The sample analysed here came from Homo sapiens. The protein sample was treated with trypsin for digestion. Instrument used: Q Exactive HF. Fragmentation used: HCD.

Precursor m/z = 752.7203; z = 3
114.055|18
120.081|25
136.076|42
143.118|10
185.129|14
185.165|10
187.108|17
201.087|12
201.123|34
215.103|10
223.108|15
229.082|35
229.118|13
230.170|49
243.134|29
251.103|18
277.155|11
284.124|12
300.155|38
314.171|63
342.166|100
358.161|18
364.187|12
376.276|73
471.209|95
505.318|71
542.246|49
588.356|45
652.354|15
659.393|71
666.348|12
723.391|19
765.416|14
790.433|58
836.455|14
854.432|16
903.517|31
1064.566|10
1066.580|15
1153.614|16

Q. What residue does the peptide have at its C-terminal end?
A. Residue: lysine (K).

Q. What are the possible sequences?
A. (ac)-ADLEAVLADVSYLMAM(ox)EK(tmt)
Estimated probability: 99%

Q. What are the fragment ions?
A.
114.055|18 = b1+
120.081|25 = ?
136.076|42 = Y immonium
143.118|10 = ?
185.129|14 = LA internal
185.165|10 = ?
187.108|17 = VS internal
201.087|12 = a2+
201.123|34 = DL-CO internal
215.103|10 = DV internal
223.108|15 = SY-CO internal
229.082|35 = b2+
229.118|13 = DL internal
230.170|49 = intact tag
243.134|29 = LE internal
251.103|18 = SY internal
277.155|11 = YL internal
284.124|12 = ?
300.155|38 = EAV internal
314.171|63 = a3+
342.166|100 = b3+
358.161|18 = DLE internal
364.187|12 = SYL internal
376.276|73 = y1+
471.209|95 = b4+
505.318|71 = y2+
542.246|49 = b5+
588.356|45 = y3-CH4SO+
652.354|15 = y3+
659.393|71 = y4-CH4SO+
666.348|12 = ?
723.391|19 = y4+
765.416|14 = ?
790.433|58 = y5-CH4SO+
836.455|14 = ?
854.432|16 = y5+
903.517|31 = y6-CH4SO+
1064.566|10 = ?
1066.580|15 = y7-CH4SO+
1153.614|16 = y8-CH4SO+
Likely co-fragmented peptide: (tmt)-LC(cam)YVALDFEQEMATAASSSSLEK(tmt) (4+), giving b3+ 666.348, b4+ 765.416, b5+ 836.455, b7+ 1064.566